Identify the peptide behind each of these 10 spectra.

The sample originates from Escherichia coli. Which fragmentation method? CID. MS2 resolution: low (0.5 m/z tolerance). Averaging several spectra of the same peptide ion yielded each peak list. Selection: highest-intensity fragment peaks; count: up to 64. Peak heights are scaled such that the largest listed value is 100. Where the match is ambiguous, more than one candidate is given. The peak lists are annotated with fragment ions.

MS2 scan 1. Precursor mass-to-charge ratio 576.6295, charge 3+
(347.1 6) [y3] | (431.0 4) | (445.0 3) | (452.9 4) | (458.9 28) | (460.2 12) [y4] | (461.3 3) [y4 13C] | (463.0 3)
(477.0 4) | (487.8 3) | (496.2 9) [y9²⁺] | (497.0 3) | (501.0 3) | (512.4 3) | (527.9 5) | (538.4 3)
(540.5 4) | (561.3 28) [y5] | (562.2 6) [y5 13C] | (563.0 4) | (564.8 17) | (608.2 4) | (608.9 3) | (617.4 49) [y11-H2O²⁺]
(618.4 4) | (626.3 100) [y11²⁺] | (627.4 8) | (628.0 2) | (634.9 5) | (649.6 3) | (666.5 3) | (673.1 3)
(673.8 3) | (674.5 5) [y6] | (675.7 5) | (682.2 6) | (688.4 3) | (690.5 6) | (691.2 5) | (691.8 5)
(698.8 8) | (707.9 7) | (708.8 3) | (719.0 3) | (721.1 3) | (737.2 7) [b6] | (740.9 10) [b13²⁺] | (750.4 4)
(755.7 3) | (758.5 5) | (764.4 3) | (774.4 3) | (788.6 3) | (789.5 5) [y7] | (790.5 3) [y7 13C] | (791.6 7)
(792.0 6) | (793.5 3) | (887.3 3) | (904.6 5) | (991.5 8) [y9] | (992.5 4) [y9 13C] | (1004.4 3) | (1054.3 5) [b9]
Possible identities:
  EALYPYSDDLTIVTK, probability 99%
Calculated monoisotopic mass: 1726.8665 Da
Intensity explained: 54%
Bonds covered: 8 of 14
From protein: Pyridoxine 4-dehydrogenase (pdxI, P25906)
Protein positions: 70-84
Residues the ladder does not order: E1-Y4, P5-Y6, S7-D8, T14-K15

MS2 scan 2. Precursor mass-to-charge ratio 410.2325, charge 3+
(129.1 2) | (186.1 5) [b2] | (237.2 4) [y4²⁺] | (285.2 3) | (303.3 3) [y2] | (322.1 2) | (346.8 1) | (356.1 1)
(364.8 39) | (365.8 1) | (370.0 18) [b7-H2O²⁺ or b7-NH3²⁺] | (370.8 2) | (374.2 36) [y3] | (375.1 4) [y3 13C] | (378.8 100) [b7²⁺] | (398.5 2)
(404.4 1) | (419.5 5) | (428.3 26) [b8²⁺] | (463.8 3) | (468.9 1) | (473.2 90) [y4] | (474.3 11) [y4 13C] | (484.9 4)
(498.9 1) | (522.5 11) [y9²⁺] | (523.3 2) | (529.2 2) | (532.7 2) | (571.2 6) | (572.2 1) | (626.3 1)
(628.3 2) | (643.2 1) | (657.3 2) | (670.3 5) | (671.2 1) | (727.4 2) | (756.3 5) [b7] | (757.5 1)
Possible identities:
  GKVPM[Oxidation]NIVAQR, probability 99%
Calculated monoisotopic mass: 1227.6758 Da
Intensity explained: 76%
Bonds covered: 4 of 10
From protein: Trigger factor (tig, P0A850)
Protein positions: 47-57
Residues the ladder does not order: G1-K2, V3-I7, Q10-R11

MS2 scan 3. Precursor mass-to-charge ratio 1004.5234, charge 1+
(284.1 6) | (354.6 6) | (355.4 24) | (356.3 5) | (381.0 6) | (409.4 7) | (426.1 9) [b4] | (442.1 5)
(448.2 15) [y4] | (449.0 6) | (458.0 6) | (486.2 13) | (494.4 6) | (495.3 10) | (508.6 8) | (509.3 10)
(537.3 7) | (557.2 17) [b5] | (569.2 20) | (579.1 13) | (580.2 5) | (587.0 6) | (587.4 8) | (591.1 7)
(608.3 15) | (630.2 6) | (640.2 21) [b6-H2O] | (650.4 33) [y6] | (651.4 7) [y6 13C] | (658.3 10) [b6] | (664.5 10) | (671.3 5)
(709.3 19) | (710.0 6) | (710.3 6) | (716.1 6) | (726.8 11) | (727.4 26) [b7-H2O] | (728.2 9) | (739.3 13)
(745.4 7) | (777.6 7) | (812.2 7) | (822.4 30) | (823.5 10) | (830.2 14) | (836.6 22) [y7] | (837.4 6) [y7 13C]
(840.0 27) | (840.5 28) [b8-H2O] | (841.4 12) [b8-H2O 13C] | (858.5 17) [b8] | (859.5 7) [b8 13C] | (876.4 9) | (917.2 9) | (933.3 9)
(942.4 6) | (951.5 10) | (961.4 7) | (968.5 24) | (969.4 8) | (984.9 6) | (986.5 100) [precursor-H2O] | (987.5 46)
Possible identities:
  APWAMTSLK, probability 99%
Calculated monoisotopic mass: 1003.5161 Da
Intensity explained: 39%
Bonds covered: 6 of 8
From protein: Aminopeptidase N (pepN, P04825)
Protein positions: 223-231
Residues the ladder does not order: A1-P2, S7-L8

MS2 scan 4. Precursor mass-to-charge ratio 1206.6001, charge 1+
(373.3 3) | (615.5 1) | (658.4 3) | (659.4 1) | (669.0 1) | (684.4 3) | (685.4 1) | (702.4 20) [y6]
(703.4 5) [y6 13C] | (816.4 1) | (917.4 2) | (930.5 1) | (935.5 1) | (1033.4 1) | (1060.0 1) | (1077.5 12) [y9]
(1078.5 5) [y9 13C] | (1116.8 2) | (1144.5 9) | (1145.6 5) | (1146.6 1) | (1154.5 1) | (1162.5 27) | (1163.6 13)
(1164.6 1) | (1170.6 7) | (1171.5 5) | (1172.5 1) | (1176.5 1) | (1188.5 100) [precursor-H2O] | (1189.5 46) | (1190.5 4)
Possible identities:
  EFVESLETPR, probability 99%
Calculated monoisotopic mass: 1205.5928 Da
Intensity explained: 49%
Bonds covered: 2 of 9
From protein: 6-phosphogluconate dehydrogenase, decarboxylating (gnd, P00350)
Protein positions: 59-68
Residues the ladder does not order: F2-E4, S5-R10

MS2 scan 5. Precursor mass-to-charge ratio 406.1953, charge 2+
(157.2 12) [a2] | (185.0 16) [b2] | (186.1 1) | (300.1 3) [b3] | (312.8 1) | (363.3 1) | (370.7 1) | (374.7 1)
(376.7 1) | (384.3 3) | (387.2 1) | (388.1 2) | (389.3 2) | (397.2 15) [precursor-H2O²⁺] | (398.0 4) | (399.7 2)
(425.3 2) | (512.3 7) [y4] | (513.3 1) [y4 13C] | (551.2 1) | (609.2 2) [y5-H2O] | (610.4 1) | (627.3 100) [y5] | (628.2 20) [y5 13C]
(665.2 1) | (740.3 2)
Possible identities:
  ALDSYDK, probability 99%
Calculated monoisotopic mass: 810.3759 Da
Intensity explained: 86%
Bonds covered: 2 of 6
From protein: D-galactose/methyl-galactoside binding periplasmic protein MglB (mglB, P0AEE5)
Protein positions: 121-127
Residues the ladder does not order: A1-L2, S4-K7

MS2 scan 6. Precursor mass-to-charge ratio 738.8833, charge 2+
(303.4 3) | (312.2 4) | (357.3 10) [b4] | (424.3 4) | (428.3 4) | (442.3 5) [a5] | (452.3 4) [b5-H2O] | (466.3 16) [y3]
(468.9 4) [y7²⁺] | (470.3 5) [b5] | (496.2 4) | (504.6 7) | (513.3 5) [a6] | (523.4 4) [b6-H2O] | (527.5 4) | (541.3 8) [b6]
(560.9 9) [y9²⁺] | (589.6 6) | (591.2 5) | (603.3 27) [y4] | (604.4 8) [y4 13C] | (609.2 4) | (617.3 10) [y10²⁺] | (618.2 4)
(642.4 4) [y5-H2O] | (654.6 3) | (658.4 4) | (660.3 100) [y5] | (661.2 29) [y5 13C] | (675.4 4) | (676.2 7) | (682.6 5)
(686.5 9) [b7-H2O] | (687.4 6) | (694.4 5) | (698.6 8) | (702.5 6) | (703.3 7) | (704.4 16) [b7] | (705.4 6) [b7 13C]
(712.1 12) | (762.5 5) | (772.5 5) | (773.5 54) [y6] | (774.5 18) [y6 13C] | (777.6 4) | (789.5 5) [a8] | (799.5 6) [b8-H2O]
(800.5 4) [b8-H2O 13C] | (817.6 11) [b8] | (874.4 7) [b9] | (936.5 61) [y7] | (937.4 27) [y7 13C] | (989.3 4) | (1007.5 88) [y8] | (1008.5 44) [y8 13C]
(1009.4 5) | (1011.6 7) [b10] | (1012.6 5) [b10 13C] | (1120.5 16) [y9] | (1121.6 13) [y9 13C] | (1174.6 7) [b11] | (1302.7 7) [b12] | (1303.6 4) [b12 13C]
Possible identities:
  GGELIAYLGHYQR, probability 99%
Calculated monoisotopic mass: 1475.7521 Da
Intensity explained: 83%
Bonds covered: 10 of 12
From protein: Phytase AppA (appA, P07102)
Protein positions: 73-85
Residues the ladder does not order: G1-E3

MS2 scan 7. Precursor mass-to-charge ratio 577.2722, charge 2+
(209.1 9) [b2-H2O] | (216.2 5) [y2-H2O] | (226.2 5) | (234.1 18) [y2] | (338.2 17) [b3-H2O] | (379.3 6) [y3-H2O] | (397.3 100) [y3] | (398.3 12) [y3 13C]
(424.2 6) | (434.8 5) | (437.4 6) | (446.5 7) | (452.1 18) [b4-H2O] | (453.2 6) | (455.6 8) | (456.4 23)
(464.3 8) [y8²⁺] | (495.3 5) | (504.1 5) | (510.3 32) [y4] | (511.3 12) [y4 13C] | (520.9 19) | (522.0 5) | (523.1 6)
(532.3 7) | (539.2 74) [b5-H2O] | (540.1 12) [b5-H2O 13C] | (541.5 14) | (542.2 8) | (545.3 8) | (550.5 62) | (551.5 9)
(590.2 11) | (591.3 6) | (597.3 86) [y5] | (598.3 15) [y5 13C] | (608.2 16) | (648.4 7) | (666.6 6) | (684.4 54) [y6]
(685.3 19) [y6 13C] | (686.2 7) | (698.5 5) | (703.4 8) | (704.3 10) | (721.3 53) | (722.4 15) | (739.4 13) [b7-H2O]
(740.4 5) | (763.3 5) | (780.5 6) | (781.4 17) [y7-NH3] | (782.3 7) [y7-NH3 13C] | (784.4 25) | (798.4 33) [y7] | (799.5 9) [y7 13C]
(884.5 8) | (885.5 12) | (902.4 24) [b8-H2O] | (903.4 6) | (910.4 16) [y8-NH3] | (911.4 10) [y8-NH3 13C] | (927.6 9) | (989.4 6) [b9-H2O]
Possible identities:
  EPENSSIYSK, probability 99%
Calculated monoisotopic mass: 1152.5299 Da
Intensity explained: 59%
Bonds covered: 7 of 9
From protein: Serine/threonine kinase YeaG (yeaG, P0ACY3)
Protein positions: 375-384
Residues the ladder does not order: E1-P2, S9-K10

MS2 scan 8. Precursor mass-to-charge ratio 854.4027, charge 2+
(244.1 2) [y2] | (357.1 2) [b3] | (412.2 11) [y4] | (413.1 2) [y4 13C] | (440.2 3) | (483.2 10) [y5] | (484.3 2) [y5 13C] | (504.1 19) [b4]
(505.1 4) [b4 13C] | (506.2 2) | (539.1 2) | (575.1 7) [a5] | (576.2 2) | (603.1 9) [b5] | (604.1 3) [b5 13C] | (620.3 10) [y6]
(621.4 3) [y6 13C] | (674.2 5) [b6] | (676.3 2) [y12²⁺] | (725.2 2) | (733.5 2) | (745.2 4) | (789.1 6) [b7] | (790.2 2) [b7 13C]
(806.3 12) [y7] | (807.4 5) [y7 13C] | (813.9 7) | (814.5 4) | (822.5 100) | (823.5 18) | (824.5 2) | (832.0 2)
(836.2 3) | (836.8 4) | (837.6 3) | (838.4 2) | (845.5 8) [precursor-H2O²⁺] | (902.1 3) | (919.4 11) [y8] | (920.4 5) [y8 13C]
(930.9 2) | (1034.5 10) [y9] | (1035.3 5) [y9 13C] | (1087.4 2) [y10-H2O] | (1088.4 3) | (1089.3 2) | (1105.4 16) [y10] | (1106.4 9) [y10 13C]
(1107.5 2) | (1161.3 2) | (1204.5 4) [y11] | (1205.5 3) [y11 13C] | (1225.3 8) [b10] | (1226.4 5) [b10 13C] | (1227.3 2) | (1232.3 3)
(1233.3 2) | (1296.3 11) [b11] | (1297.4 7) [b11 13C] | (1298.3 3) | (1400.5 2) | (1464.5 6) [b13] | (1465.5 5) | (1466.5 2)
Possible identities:
  C[Pyro-carbamidomethyl]VNM[Oxidation]VADLWHAPAPK, probability 99%
Calculated monoisotopic mass: 1706.7909 Da
Intensity explained: 54%
Bonds covered: 10 of 14
Residues the ladder does not order: C1-N3, P12-A13, P14-K15

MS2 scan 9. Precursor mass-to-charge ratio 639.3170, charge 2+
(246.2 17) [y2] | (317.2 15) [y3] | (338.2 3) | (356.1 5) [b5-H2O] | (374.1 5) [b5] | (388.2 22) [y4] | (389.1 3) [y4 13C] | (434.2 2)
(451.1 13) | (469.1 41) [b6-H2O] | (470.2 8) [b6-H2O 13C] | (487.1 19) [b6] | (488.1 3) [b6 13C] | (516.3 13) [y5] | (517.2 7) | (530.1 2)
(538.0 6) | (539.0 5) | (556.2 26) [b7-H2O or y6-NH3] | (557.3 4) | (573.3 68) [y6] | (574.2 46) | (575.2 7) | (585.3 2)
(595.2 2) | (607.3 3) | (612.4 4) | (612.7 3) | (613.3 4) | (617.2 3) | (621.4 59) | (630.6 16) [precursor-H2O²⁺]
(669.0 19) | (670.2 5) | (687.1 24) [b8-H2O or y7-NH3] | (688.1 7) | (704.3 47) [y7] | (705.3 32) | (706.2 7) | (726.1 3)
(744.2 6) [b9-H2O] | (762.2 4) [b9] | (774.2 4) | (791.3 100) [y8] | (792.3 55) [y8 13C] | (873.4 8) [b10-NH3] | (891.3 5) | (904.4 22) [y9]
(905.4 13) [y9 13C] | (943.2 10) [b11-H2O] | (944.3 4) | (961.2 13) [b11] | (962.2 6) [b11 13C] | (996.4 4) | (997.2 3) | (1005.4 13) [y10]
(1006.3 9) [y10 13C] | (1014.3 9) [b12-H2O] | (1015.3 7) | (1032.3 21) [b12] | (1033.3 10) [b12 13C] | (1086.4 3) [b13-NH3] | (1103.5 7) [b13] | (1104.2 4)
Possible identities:
  GGSATLSMGQAAAR, probability 99%
Calculated monoisotopic mass: 1276.6194 Da
Intensity explained: 70%
Bonds covered: 10 of 13
From protein: Malate dehydrogenase (mdh, P61889)
Protein positions: 220-233
Residues the ladder does not order: G1-A4

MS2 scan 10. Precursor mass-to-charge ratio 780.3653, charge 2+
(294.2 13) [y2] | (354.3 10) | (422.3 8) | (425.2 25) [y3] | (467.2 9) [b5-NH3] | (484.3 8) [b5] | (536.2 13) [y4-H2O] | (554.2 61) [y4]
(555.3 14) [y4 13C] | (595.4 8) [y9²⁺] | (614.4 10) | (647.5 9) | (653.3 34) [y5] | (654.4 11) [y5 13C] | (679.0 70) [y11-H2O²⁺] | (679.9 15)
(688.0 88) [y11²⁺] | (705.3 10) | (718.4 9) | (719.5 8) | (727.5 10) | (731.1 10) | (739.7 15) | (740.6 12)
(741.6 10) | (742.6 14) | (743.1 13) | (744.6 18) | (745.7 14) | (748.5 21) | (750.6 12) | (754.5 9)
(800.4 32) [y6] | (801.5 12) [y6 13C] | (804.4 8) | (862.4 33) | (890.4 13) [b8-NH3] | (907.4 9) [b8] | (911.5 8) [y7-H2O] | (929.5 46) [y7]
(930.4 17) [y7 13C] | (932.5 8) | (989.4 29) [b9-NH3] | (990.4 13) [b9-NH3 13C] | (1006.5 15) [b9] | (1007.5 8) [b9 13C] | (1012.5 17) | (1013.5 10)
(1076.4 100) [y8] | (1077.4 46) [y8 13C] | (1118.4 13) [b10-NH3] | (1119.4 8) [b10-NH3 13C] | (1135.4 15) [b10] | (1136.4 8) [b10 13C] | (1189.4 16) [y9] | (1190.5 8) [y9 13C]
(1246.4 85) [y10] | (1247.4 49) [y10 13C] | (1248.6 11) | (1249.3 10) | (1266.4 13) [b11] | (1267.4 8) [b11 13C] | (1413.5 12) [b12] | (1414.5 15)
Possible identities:
  ANQGIM[Oxidation]EFVEMFK, probability 99%
Calculated monoisotopic mass: 1558.7160 Da
Intensity explained: 73%
Bonds covered: 11 of 12
From protein: Serine/threonine kinase YeaG (yeaG, P0ACY3)
Protein positions: 254-266
Residues the ladder does not order: A1-N2